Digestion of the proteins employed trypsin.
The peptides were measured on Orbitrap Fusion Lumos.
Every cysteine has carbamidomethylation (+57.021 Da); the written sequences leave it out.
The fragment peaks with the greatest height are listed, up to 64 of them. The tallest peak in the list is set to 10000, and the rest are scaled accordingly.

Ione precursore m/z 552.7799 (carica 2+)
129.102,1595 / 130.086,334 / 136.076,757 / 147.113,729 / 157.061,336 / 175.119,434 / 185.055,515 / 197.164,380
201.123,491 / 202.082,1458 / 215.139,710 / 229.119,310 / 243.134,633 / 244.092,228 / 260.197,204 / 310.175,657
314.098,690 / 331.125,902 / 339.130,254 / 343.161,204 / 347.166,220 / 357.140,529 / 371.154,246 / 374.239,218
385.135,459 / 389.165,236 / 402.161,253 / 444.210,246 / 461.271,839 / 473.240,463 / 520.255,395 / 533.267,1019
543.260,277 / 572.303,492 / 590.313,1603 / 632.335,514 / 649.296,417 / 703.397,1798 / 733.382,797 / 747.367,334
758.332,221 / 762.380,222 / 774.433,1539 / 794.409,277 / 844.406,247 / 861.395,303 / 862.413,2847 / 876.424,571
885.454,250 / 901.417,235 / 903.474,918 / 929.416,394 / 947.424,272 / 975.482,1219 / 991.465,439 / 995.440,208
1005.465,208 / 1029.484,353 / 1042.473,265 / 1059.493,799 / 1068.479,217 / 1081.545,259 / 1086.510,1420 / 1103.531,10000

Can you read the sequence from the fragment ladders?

Converting the precursor at m/z 552.7799 (2+) to neutral mass gives 1103.545 Da.

y-ion ladder, read starting at the C-terminus, from H2O plus a proton (19.018):
y1 175.119: +156.101 = R
y? 533.267: +358.148 = a gap, left open
y? 632.335: +99.068 = V
y? 733.382: +101.047 = T
y? 991.465: +258.083 = perhaps E + E
From the last y ion to the intact peptide (MH+): 113.09 = L/I

Putting the steps together: L<gap 258.083>TV<gap 358.148>R. This is not a full sequence. L is written for L/I.

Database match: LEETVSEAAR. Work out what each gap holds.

- EE: calculated 258.085, observed 258.083
- SEAA: calculated 358.149, observed 358.148
The whole peptide comes to 1103.546 Da, against 1103.545 measured.

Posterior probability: 0.99
Fragment assignments:
- 175.119: y1
- 215.139: a2
- 243.134: b2
- 533.267: y5
- 632.335: y6
- 733.382: y7
- 991.465: y9